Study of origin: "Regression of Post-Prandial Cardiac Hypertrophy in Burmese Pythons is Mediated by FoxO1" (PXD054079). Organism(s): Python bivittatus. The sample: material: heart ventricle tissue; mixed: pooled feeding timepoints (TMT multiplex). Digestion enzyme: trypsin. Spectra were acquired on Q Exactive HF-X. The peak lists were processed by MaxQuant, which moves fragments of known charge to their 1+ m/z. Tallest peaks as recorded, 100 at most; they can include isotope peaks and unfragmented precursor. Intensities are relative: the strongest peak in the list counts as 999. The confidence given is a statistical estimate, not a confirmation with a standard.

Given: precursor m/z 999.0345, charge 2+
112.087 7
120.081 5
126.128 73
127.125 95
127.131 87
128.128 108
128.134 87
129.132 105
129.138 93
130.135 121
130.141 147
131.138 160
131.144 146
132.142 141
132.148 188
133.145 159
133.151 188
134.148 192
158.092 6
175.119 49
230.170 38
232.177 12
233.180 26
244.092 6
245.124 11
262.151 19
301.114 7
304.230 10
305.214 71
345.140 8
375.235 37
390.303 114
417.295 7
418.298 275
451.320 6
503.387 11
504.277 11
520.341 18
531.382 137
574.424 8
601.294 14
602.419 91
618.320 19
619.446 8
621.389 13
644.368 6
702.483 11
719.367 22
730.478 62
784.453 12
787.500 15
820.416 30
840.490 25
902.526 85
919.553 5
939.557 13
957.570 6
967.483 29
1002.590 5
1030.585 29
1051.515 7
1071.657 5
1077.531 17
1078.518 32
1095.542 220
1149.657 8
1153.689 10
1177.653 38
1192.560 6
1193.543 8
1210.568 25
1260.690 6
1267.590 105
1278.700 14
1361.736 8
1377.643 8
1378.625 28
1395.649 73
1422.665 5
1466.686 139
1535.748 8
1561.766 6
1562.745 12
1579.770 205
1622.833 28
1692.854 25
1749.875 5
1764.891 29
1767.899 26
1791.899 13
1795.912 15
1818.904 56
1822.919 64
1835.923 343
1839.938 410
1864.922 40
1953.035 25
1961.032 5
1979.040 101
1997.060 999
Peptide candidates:
- [+304.2071]-ILAQGDQFTTNEISR 0.99
Theoretical neutral mass: 1996.0550 Da | Share of listed intensity explained: 79% | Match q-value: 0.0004 | Residues the ladder does not order: none
Fragment ions: 112.087 immonium R-NH3, 120.081 immonium F, 126.128 reporter, 127.125 reporter, 127.131 reporter, 128.128 reporter, 128.134 reporter, 129.132 reporter, 129.138 reporter, 130.135 reporter, 130.141 reporter, 131.138 reporter, 131.144 reporter, 132.142 reporter, 132.148 reporter, 133.145 reporter, 133.151 reporter, 134.148 reporter, 158.092 y1-NH3, 175.119 y1, 244.092 DQ internal, 245.124 y2-NH3, 262.151 y2, 301.114 QGD internal, 305.214 whole tag, 345.140 TNE internal, 375.235 y3, 390.303 a1, 418.298 b1, 503.387 a2, 504.277 y4, 531.382 b2, 574.424 a3, 601.294 y5-NH3, 602.419 b3, 618.320 y5, 702.483 a4, 719.367 y6, 730.478 b4, 787.500 b5, 820.416 y7, 902.526 b6, 967.483 y8, 1002.590 a7, 1030.585 b7, 1077.531 y9-H2O, 1078.518 y9-NH3, 1095.542 y9, 1149.657 a8, 1177.653 b8, 1192.560 y10-H2O, 1193.543 y10-NH3, 1210.568 y10, 1260.690 b9-H2O, 1267.590 y11, 1278.700 b9, 1361.736 b10-H2O, 1377.643 y12-H2O, 1378.625 y12-NH3, 1395.649 y12, 1466.686 y13, 1561.766 y14-H2O, 1562.745 y14-NH3, 1579.770 y14, 1622.833 b12, 1997.060 prec